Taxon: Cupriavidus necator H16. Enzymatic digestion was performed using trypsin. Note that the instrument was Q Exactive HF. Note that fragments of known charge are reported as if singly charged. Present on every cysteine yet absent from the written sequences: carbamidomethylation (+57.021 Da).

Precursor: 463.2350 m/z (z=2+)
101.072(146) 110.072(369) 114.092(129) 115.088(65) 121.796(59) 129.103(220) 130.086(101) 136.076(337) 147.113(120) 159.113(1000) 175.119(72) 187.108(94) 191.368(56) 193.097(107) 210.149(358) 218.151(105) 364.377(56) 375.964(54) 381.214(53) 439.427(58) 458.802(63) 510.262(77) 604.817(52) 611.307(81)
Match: SVQTEYAK
Confidence: 0.99
Other contenders: none
Mods: none | Formula: C40H64N10O15 | Precursor error: +0.2 ppm | Intensity explained: 61% | Cleavages seen: 6 of 7 | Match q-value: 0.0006 | Protein: Protein HflK (hflC2, Q0K969) | Species: Cupriavidus necator
Matched peaks:
- Q immonium, 101.072
- y1-H2O, 129.103
- y1-NH3, 130.086
- Y immonium, 136.076
- y1, 147.113
- a2, 159.113
- b2, 187.108
- y2, 218.151
- y3, 381.214
- y4, 510.262
- y5, 611.307